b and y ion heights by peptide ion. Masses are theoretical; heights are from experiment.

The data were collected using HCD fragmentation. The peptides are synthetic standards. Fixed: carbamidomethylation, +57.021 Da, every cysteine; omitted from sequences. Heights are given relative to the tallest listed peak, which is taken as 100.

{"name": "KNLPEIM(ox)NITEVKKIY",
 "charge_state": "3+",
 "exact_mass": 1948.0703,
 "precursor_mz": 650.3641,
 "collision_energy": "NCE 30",
 "peaks": [[1107.641, 14, "y(9)"], [1069.571, 4, "b(9)"], [993.598, 9, "y(8)"], [956.487, 56, "b(8)"], [910.995, 16, "y(15) 2+"], [884.505, 8, "b(15) 2+"], [880.514, 100, "y(7)"], [853.974, 14, "y(14) 2+"], [842.444, 35, "b(7)"], [827.963, 14, "b(14) 2+"], [797.431, 97, "y(13) 2+"], [779.466, 29, "y(6)"], [763.916, 7, "b(13) 2+"], [748.905, 7, "y(12) 2+"], [699.869, 4, "b(12) 2+"], [695.409, 69, "b(6)"], [684.384, 13, "y(11) 2+"], [627.842, 18, "y(10) 2+"], [585.813, 16, "b(10) 2+"], [582.325, 51, "b(5)"], [554.324, 13, "y(9) 2+"], [551.355, 31, "y(4)"], [535.289, 15, "b(9) 2+"], [497.303, 6, "y(8) 2+"], [478.747, 24, "b(8) 2+"], [453.282, 7, "b(4)"], [440.761, 35, "y(7) 2+"], [423.260, 48, "y(3)"], [421.726, 44, "b(7) 2+"], [356.229, 86, "b(3)"], [348.208, 8, "b(6) 2+"], [325.715, 7, "y(5) 2+"], [295.165, 19, "y(2)"], [243.145, 34, "b(2)"], [182.081, 98, "y(1)"]]}

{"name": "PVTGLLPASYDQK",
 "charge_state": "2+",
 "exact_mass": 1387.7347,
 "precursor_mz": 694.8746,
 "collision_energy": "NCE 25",
 "peaks": [[1291.689, 3, "y(12)"], [1242.636, 1, "b(12)"], [1192.621, 46, "y(11)"], [1114.578, 5, "b(11)"], [1091.573, 14, "y(10)"], [1034.552, 5, "y(9)"], [999.551, 1, "b(10)"], [921.468, 29, "y(8)"], [836.488, 1, "b(9)"], [808.384, 100, "y(7)"], [749.456, 1, "b(8)"], [711.331, 3, "y(6)"], [678.419, 1, "b(7)"], [646.348, 2, "y(12) 2+"], [640.294, 5, "y(5)"], [596.814, 4, "y(11) 2+"], [581.366, 54, "b(6)"], [553.262, 3, "y(4)"], [468.282, 40, "b(5)"], [461.237, 1, "y(8) 2+"], [404.695, 1, "y(7) 2+"], [390.198, 5, "y(3)"], [355.198, 15, "b(4)"], [298.176, 24, "b(3)"], [275.171, 13, "y(2)"], [197.128, 52, "b(2)"], [147.113, 4, "y(1)"]]}

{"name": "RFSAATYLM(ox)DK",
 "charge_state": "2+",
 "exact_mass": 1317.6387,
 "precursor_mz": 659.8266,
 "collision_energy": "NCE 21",
 "peaks": [[1172.541, 100, "b(10)"], [1162.545, 23, "y(10)"], [1057.514, 48, "b(9)"], [910.478, 56, "b(8)"], [797.394, 22, "b(7)"], [586.774, 17, "b(10) 2+"], [533.283, 22, "b(5)"], [522.259, 19, "y(4)"], [409.175, 47, "y(3)"], [262.140, 64, "y(2)"], [147.113, 83, "y(1)"]]}